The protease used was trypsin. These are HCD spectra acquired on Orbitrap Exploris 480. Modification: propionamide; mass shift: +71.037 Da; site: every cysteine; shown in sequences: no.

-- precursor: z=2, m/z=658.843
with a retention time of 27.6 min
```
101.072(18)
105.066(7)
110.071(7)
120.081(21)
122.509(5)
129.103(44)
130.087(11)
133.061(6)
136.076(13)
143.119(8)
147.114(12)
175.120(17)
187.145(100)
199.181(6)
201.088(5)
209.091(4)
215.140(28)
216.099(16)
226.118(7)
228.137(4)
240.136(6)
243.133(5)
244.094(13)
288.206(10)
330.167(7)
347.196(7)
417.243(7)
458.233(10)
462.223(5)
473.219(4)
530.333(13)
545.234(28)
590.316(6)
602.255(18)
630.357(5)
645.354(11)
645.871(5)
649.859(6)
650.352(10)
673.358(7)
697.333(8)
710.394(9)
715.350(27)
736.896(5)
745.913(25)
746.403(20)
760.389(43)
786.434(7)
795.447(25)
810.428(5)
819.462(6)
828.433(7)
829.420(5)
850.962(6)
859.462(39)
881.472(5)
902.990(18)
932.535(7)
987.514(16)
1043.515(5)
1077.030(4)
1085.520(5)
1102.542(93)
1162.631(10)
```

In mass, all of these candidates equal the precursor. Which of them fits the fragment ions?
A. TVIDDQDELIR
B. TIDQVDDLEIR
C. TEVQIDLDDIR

Select B (TIDQVDDLEIR). Counting the matched b and y ions gives 4 for A, 12 for B and 6 for C.

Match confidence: 99%
Ion assignments: 101.072 [immonium Q], 175.120 [y1], 187.145 [a2], 215.140 [b2], 216.099 [internal-DQ-CO], 228.137 [internal-QV], 243.133 [internal-LE], 244.094 [internal-DQ], 288.206 [y2], 330.167 [b3], 417.243 [y3], 458.233 [b4], 530.333 [y4], 645.354 [y5], 760.389 [y6], 859.462 [y7], 987.514 [y8], 1085.520 [y9-NH3], 1102.542 [y9]